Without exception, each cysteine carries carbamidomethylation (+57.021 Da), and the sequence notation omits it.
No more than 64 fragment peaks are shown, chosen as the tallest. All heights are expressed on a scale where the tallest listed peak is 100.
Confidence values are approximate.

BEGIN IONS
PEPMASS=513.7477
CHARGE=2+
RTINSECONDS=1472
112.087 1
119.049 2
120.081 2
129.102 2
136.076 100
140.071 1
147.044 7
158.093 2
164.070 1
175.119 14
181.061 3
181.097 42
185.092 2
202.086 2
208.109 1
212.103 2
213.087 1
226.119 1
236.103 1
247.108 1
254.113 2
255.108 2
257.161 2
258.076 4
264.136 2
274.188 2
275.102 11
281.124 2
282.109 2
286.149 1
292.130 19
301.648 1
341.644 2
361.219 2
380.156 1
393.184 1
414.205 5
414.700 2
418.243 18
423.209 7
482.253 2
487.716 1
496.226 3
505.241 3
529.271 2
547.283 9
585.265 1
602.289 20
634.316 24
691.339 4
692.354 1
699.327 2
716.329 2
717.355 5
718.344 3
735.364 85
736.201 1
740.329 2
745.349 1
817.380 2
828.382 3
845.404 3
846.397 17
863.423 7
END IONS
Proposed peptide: YQTSEGSVR
Confidence: confident
Alternative assignments: nothing close
Modifications: none | Molecular formula: C42H67N13O17 | Theoretical neutral mass: 1025.4778 Da | Precursor mass error: +3.0 ppm | Intensity explained: 69% | From protein: Histone acetyltransferase type B catalytic subunit (A0A8R2AKD3) | Residues: 191-199 | Stretches of unproven order: none
Ions assigned: 175.12 y1, 274.19 y2, 361.22 y3, 418.24 y4, 547.28 y5, 634.32 y6, 735.36 y7, 863.42 y8, 292.13 b2, 158.09 y1-NH3, 257.16 y2-NH3, 529.27 y5-H2O, 717.36 y7-H2O, 718.34 y7-NH3, 845.40 y8-H2O, 846.40 y8-NH3, 423.21 y8-H2O++, 275.10 b2-NH3, 264.14 a2, 112.09 immonium R-NH3, 136.08 immonium Y

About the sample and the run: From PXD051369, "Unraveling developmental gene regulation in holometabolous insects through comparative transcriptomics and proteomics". Sample origin: Bombyx mori. Recorded for this sample: material: whole animal; time: egg, freshly laid (white); stage: egg. The proteins had been digested by trypsin. Data were collected with HCD fragmentation on Orbitrap Exploris 480.